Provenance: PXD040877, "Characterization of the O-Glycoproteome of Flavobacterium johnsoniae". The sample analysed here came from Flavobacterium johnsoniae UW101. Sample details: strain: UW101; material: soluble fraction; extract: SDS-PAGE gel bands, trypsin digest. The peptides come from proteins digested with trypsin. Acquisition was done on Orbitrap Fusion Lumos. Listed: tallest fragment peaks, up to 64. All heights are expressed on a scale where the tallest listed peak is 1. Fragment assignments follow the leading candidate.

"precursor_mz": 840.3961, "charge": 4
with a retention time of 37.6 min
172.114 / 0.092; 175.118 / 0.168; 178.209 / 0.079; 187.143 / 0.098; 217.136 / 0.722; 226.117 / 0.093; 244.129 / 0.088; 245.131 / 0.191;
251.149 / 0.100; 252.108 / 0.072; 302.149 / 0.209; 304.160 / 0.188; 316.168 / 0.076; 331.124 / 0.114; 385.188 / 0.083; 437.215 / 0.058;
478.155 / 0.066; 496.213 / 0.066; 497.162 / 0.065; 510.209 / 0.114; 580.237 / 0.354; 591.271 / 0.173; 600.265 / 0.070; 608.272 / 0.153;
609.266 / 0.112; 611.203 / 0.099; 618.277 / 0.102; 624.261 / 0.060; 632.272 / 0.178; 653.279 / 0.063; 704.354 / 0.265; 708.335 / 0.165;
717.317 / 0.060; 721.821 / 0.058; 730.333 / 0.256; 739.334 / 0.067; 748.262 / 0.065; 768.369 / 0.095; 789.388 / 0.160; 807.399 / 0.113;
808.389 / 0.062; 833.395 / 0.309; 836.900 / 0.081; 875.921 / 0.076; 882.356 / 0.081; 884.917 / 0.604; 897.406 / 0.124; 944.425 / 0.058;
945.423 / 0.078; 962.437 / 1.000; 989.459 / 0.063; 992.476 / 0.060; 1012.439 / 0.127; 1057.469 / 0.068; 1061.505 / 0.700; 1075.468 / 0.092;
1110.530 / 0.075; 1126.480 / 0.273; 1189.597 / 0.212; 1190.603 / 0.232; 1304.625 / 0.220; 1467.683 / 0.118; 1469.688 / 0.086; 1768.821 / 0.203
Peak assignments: 175.118 y1, 217.136 a2, 244.129 DK internal, 245.131 b2, 251.149 LH internal, 252.108 NH internal, 302.149 PGF internal, 304.160 y2, 316.168 b3, 385.188 b4-H2O, 497.162 HDEN(+0.98) internal, 580.237 PGFYD internal, 591.271 y5, 632.272 b11^2, 704.354 y6, 708.335 PGFYDK internal, 730.333 b13-H2O^2, 739.334 b13^2, 768.369 b7, 833.395 y7, 875.921 y15-H2O^2, 884.917 y15^2, 897.406 b8, 944.425 y8-H2O, 962.437 y8, 1012.439 b9, 1061.505 y9, 1126.480 b10, 1189.597 y10, 1190.603 y10 M+1, 1304.625 y11, 1467.683 y12, 1469.688 y25-H2O^2, 1768.821 y15
Rank 1: MIASLHDEN(+0.98)NHITIPGFYDKVEELSAEER [likely, 80%]; MIASLHDENN(+0.98)HITIPGFYDKVEELSAEER [long shot, 20%]
The fragments leave the site open.
Organism: Flavobacterium johnsoniae | Precursor neutral mass: 3357.555 Da